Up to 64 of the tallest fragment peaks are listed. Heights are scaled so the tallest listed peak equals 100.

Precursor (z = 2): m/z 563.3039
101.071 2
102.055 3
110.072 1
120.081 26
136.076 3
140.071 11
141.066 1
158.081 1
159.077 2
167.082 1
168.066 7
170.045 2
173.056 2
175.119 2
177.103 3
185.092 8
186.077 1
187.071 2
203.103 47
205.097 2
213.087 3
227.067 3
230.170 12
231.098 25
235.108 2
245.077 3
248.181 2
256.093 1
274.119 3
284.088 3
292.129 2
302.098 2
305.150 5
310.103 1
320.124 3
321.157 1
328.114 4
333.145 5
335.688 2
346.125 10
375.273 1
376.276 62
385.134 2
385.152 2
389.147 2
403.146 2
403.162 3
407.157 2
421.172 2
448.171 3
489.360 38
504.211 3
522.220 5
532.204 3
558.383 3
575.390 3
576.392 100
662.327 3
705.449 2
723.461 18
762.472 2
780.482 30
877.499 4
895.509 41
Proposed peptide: TEDGFSLK(+229.16) (confident, 99%)
PTMs: a TMT 6/10/11-plex tag on K8 | Elemental formula: C47[13C]4H81N10[15N]O17 | Monoisotopic mass: 1124.5916 Da | Precursor error: +1.4 ppm | Bond coverage: 6 of 7 | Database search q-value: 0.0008
Ions assigned: imm(E) = 102.06, imm(F) = 120.08, int. DG = 173.06, int. GF-CO = 177.10, a2 = 203.10, int. GF = 205.10, b2-H2O = 213.09, int. ED-H2O = 227.07, tag ion = 230.17, b2 = 231.10, int. FS = 235.11, int. ED = 245.08, int. GFS-H2O = 274.12, int. EDG-H2O = 284.09, int. GFS = 292.13, int. EDG = 302.10, int. DGF = 320.12, b3-H2O = 328.11, b3 = 346.13, y1 = 376.28, b4-H2O = 385.13, b4 = 403.15, int. DGFS = 407.16, y2 = 489.36, b5-H2O = 532.20, y3-H2O = 558.38, y3 = 576.39, y4-H2O = 705.45, y4 = 723.46, y5-H2O = 762.47, y5 = 780.48, y6-H2O = 877.50, y6 = 895.51

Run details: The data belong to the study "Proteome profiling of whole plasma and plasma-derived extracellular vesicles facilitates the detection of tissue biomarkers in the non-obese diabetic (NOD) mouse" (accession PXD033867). The sample derives from Mus musculus. Recorded for this sample: strain: NOD; fraction: HiRIEF fraction 01. The digest was prepared with trypsin. Spectra from Q Exactive HF, fragmentation method HCD.